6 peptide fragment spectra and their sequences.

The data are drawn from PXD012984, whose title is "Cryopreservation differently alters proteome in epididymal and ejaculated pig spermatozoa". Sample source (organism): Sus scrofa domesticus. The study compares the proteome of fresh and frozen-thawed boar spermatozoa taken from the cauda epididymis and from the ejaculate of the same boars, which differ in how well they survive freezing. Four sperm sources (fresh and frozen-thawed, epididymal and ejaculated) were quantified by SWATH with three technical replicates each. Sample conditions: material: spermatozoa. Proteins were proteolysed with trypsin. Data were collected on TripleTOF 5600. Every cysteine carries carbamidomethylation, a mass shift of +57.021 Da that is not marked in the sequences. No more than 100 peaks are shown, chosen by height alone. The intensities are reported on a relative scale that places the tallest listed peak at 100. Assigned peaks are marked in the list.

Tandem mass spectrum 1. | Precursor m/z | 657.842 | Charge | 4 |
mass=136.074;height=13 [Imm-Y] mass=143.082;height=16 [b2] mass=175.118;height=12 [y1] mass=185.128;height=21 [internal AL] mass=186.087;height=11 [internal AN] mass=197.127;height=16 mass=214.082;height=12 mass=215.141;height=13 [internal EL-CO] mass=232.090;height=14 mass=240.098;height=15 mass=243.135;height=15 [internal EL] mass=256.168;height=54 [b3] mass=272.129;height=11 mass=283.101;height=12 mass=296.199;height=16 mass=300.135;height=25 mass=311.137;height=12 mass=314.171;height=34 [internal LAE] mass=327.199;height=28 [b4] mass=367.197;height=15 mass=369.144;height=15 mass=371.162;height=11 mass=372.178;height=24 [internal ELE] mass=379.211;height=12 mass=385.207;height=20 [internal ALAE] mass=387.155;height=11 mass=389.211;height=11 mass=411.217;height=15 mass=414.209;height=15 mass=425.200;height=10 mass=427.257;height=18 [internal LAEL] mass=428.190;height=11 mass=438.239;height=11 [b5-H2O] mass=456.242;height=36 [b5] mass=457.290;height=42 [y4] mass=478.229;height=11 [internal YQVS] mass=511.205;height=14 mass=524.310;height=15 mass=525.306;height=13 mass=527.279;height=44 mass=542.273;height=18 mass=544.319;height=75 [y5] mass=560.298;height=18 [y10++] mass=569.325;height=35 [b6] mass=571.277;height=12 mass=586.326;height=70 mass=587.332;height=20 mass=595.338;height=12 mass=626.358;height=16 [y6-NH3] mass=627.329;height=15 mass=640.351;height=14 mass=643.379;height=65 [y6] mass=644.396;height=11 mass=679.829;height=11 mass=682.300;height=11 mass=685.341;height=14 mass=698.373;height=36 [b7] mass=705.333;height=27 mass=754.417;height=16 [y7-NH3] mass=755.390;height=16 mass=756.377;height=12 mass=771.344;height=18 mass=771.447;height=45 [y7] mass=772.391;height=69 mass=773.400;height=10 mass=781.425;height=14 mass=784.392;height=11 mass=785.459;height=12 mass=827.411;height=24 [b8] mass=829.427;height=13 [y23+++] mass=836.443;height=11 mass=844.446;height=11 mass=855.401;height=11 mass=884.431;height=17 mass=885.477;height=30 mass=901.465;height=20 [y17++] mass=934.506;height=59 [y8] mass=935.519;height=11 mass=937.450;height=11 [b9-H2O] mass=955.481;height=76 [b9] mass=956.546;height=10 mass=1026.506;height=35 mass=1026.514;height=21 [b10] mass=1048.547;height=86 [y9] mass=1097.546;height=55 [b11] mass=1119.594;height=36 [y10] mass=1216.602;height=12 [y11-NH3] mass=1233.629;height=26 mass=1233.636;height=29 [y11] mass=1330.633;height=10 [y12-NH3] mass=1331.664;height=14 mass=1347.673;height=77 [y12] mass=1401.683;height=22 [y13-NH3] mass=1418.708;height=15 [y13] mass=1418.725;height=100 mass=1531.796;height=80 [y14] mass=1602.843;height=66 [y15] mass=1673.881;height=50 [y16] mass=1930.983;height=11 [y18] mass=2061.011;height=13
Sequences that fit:
#1 AALAELEEQAALANNANYQVSGPKR, 99%
Source protein: A-kinase anchoring protein 4 (AKAP4, A0A286ZWH7); Organism: Sus scrofa

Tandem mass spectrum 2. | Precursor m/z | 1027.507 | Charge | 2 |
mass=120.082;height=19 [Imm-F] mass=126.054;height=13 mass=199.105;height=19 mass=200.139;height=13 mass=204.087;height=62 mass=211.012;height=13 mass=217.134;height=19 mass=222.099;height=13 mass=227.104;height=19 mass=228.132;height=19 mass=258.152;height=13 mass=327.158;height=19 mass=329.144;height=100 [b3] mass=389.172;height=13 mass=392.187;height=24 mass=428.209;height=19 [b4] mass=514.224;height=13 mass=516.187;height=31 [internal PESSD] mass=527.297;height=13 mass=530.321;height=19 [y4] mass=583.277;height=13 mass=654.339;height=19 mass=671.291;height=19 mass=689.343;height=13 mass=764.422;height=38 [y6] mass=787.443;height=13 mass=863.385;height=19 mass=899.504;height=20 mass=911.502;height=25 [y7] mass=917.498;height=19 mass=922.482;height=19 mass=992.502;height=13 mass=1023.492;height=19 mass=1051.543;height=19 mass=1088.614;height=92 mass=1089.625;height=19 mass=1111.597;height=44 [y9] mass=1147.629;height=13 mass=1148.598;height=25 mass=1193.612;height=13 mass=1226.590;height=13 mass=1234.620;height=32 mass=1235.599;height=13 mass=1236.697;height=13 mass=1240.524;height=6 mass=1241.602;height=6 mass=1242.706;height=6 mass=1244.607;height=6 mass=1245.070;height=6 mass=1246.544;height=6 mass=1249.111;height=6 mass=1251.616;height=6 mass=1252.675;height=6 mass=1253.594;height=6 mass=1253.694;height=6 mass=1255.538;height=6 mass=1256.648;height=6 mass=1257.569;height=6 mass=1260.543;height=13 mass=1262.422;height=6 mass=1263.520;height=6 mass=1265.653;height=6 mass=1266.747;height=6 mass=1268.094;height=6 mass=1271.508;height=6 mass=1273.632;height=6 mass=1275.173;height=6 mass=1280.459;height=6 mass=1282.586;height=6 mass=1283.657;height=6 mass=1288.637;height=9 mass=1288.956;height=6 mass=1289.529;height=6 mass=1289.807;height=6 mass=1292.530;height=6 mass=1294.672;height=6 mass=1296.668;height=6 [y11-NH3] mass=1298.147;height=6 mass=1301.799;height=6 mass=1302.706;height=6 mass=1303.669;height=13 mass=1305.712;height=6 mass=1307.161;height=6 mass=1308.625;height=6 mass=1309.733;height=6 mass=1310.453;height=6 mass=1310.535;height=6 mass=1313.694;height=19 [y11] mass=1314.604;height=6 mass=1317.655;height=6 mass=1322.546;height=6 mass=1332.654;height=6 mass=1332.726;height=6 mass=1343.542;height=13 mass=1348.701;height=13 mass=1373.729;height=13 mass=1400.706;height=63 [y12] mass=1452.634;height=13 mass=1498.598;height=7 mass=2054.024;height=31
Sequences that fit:
#1 AEQVPESSDSLFAYLIER, 90%

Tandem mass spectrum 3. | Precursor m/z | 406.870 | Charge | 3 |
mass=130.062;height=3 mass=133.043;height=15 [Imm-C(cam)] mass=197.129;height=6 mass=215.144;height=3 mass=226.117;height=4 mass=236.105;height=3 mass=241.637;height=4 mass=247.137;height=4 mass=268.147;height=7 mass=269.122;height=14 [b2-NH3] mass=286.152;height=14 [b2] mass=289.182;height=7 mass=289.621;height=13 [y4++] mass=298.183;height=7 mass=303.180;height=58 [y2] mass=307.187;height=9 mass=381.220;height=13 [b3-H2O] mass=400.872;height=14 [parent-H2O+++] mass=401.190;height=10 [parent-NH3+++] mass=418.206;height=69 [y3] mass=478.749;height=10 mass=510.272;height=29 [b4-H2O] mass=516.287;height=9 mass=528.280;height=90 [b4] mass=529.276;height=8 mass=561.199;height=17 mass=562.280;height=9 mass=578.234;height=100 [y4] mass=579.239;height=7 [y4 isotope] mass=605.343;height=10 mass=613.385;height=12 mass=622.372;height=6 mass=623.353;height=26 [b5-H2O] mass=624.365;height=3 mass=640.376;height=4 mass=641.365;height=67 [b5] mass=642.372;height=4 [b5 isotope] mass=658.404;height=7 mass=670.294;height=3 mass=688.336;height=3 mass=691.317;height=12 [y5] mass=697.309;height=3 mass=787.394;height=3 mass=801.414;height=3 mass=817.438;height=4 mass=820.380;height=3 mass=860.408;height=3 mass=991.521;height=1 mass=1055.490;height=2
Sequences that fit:
#1 ERLELCDQR, 99%

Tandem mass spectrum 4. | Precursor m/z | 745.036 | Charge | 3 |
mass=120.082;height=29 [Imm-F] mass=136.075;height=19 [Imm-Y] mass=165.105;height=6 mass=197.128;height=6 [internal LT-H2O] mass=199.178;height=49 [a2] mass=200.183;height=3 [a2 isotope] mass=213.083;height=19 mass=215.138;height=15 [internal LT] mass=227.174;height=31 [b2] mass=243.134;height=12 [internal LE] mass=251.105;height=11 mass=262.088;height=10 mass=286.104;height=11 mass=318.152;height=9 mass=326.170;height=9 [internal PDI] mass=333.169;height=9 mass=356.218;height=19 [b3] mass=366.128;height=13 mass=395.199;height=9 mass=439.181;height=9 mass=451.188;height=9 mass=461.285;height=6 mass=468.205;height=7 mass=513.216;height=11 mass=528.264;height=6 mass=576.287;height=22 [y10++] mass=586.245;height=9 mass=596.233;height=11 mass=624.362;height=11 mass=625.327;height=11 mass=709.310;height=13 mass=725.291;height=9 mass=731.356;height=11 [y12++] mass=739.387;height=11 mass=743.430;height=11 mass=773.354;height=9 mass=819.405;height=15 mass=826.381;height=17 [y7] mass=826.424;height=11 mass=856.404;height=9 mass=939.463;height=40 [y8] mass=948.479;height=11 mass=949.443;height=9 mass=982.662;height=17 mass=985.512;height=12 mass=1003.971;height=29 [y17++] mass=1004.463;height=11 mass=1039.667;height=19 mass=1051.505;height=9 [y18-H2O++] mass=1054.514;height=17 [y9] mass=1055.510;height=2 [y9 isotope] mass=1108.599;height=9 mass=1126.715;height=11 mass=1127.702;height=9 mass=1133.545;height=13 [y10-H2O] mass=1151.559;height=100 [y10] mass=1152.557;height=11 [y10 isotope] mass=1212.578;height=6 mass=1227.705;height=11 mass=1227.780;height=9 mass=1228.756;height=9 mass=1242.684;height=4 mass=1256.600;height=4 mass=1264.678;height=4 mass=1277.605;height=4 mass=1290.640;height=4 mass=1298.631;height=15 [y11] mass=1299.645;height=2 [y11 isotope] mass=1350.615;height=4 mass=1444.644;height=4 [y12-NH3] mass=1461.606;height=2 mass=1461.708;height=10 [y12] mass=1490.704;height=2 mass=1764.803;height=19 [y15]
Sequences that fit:
#1 LLELTSDYFPDISDYKEGK, 99%

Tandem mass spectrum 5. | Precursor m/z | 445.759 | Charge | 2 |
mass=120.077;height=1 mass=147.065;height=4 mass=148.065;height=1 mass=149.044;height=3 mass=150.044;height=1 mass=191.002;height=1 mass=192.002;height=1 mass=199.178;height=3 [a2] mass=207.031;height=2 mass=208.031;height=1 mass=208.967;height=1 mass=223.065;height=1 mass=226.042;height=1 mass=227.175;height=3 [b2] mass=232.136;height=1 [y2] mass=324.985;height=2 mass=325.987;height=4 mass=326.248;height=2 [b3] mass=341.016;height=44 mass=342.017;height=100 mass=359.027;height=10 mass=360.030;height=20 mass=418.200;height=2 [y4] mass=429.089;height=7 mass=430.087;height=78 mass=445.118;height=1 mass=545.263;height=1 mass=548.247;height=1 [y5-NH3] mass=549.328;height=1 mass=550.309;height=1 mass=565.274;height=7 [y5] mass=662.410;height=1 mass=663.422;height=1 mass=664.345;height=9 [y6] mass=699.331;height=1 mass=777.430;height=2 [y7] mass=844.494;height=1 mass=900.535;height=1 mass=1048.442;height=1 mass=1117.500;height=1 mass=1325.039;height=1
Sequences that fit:
#1 LLVFGEGR, 90%
Source protein: Alanine aminotransferase 1 (PPP1R16A, A0A287BMB4); Organism: Sus scrofa

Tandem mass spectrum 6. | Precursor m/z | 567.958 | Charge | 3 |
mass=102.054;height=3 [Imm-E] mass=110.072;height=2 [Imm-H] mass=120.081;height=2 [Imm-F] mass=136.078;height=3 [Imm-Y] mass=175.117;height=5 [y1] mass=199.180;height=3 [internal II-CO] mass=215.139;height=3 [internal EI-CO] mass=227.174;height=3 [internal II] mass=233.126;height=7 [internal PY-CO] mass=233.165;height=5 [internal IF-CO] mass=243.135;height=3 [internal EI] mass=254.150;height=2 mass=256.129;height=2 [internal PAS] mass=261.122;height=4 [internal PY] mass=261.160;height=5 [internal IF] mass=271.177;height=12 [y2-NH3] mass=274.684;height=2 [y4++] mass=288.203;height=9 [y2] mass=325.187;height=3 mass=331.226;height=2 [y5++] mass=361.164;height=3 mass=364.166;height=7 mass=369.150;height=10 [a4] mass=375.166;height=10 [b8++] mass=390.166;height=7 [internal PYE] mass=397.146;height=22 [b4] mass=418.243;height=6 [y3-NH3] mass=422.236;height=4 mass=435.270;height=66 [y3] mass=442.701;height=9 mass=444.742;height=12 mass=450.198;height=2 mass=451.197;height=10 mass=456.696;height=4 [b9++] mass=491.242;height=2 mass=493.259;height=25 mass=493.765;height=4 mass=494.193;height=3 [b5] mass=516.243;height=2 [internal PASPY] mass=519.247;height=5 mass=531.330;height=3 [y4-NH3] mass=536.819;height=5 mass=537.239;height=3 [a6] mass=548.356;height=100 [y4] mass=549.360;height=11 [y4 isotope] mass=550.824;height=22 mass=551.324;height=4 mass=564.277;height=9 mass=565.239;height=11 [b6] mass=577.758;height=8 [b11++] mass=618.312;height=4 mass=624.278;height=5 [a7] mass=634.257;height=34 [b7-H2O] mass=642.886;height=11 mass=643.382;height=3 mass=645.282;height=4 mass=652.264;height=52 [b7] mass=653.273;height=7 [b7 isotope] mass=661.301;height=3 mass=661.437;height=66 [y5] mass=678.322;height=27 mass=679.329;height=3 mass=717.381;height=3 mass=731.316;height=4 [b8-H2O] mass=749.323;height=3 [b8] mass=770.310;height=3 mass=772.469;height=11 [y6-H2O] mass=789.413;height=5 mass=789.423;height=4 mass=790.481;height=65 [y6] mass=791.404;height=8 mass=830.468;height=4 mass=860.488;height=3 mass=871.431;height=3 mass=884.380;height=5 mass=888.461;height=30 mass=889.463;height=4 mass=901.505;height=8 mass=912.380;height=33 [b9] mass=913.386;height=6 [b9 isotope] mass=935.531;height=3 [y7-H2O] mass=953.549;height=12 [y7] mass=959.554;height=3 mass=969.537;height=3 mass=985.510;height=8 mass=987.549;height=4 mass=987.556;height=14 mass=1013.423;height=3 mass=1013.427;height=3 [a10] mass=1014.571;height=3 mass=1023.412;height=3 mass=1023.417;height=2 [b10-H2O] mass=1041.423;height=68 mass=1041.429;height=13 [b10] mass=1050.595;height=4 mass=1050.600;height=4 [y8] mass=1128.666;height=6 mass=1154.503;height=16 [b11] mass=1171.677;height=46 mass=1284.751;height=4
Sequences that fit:
#1 DSGHPASPYEIIFLR, 99%